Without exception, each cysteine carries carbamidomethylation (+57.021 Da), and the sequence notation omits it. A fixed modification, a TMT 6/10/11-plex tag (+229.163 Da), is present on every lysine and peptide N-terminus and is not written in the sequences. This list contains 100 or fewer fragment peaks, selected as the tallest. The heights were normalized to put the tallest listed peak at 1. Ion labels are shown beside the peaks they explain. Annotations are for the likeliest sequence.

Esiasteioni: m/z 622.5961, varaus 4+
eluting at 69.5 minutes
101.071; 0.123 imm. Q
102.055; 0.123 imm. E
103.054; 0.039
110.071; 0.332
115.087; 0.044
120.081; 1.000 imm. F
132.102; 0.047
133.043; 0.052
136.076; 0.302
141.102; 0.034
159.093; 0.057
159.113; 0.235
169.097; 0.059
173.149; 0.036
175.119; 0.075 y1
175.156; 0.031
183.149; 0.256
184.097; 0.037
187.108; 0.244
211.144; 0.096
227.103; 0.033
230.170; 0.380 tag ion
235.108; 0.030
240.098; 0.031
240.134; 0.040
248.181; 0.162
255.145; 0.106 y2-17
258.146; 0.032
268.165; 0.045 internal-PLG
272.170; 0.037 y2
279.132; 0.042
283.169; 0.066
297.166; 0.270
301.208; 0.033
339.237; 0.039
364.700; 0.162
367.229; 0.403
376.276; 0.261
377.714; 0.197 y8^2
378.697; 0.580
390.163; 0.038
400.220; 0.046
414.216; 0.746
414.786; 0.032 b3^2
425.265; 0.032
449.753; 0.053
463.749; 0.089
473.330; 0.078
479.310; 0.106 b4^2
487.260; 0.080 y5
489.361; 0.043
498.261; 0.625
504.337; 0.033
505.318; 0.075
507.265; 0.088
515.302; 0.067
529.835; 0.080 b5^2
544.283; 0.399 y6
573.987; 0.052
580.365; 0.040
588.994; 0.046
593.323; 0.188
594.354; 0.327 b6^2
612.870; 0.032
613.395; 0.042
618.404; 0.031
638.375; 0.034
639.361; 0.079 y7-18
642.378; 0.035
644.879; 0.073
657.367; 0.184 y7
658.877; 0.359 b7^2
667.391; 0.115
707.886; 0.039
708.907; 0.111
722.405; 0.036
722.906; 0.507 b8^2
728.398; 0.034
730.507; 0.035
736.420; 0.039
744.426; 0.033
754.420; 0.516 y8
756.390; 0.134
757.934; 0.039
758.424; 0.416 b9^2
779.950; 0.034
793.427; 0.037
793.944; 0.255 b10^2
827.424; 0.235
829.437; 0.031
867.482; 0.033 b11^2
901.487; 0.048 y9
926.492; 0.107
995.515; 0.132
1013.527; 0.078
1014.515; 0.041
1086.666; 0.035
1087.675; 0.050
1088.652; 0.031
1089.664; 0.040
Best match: KQLETEEQAAFPLGGASPR
Probability correct: 99%
Monoisotopic mass: 2486.3535 Da
Mass error: +0.7 ppm
Share of listed intensity explained: 40%
Neutral mass: 2486.355 Da
Order not fixed by the main ion series: K1-L3, G15-S17

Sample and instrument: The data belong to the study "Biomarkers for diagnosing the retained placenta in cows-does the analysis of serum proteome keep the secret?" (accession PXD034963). Source organism: Bos taurus. Protease: trypsin. Data acquired on Q Exactive.